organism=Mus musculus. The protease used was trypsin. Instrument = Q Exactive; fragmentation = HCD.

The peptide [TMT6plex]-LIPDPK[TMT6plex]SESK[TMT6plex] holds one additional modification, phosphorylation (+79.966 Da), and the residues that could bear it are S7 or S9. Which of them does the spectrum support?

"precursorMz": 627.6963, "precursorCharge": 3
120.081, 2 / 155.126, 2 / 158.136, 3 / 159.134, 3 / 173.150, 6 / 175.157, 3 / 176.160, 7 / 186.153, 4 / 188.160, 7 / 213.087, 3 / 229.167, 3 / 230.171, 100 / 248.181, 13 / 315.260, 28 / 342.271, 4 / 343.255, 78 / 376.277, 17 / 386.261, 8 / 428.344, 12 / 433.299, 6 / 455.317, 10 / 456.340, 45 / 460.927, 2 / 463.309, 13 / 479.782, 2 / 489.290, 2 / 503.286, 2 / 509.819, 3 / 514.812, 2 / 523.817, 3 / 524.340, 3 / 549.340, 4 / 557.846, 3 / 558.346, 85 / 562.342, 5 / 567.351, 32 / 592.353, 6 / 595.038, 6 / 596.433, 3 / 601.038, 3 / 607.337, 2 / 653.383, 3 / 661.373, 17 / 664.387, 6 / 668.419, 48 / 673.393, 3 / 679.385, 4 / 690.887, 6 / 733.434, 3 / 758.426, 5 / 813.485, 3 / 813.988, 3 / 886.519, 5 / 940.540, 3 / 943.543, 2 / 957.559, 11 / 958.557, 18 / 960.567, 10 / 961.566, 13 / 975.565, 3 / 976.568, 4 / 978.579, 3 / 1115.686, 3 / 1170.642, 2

S7 is the site: [TMT6plex]-LIPDPK[TMT6plex]S[Phospho]ESK[TMT6plex]. Fits S7, not S9: y2 at 463.309 and y3 at 592.353.

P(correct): 99%
Peak identities: {"376.28": "y1", "463.31": "y2", "592.35": "y3", "607.34": "y6(2+)", "343.26": "b1", "456.34": "b2", "668.42": "b4", "661.37": "y4-H3PO4", "509.82": "y5-H3PO4(2+)", "1115.69": "y6-H3PO4", "558.35": "y6-H3PO4(2+)", "664.39": "y8-H3PO4(2+)", "315.26": "a1", "428.34": "a2", "595.04": "precursor-H3PO4(3+)", "213.09": "int PD", "455.32": "int PK[TMT6plex]", "230.17": "whole tag"}